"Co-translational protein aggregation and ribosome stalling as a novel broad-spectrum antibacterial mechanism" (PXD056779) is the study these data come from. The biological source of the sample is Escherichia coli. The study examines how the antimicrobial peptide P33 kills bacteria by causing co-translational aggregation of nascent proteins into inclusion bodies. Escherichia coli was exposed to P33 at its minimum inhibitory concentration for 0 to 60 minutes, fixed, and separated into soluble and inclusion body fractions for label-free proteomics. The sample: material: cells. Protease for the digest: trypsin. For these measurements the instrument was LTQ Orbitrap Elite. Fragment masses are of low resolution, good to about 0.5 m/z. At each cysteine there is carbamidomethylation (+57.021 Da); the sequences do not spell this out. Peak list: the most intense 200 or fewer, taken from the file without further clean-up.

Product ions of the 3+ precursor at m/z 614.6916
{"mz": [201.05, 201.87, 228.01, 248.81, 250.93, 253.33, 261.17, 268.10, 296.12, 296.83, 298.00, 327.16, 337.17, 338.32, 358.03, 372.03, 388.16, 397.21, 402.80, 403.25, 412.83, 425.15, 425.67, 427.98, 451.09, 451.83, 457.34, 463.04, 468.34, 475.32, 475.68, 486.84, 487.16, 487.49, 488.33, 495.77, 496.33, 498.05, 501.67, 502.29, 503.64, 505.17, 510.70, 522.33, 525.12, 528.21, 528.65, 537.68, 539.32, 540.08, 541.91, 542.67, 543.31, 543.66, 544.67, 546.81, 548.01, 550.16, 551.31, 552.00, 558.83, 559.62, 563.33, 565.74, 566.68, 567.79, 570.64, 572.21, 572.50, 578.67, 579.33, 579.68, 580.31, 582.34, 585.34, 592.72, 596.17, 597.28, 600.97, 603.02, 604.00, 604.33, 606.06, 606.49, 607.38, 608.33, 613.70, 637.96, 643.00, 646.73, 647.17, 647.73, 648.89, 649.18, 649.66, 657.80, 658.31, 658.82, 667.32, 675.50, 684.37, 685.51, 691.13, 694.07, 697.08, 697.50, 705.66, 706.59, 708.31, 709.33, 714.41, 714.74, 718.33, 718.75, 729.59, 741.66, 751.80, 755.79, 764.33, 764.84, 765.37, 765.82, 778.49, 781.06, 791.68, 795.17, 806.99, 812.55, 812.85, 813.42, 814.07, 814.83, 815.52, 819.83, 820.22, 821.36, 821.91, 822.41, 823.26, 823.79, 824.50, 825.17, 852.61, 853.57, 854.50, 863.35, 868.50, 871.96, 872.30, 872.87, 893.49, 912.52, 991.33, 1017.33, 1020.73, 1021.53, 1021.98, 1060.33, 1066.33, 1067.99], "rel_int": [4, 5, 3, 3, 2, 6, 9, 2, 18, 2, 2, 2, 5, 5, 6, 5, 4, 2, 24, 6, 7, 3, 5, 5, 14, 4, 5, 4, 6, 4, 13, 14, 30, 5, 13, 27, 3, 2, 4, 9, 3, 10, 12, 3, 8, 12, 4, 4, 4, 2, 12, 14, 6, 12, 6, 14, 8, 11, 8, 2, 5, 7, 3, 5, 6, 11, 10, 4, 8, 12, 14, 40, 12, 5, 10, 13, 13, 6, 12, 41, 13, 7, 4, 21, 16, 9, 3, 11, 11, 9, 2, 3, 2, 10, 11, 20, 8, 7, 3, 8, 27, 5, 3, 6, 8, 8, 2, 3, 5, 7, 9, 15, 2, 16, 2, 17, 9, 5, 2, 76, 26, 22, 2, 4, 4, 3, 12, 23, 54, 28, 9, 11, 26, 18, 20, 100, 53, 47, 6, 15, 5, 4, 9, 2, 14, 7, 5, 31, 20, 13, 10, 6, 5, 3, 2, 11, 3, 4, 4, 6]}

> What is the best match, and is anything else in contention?
#1 VTLTLRPAPANTGVIYR 0.99

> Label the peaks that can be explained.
[(201.05, "b(2)"), (451.09, "y(3)"), (495.77, "y(9)(2+)"), (510.70, "b(10)(2+) or y(14)(3+)"), (528.21, "b(5)"), (550.16, "y(4)"), (567.79, "b(11)(2+)"), (579.68, "y(11)(2+)"), (657.80, "y(12)(2+)"), (684.37, "b(6)"), (685.51, "b(6) isotope"), (708.31, "y(6)"), (714.41, "y(13)(2+)"), (764.84, "y(14)(2+)"), (821.36, "y(15)(2+)"), (852.61, "b(8)"), (853.57, "b(8) isotope"), (871.96, "y(16)(2+)"), (893.49, "y(8)"), (1020.73, "b(10)")]

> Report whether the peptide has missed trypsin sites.
It has none.

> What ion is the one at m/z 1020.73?
m/z 1020.73 represents b(10), namely the first 10 residues (VTLTLRPAPA), charge 1+.

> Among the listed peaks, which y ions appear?
y3, y4, y6, y8, y9, y11, y12, y13, y14, y15 and y16.

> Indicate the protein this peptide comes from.
UDP-3-O-acyl-N-acetylglucosamine deacetylase (lpxC, P0A727), residues 24 to 40.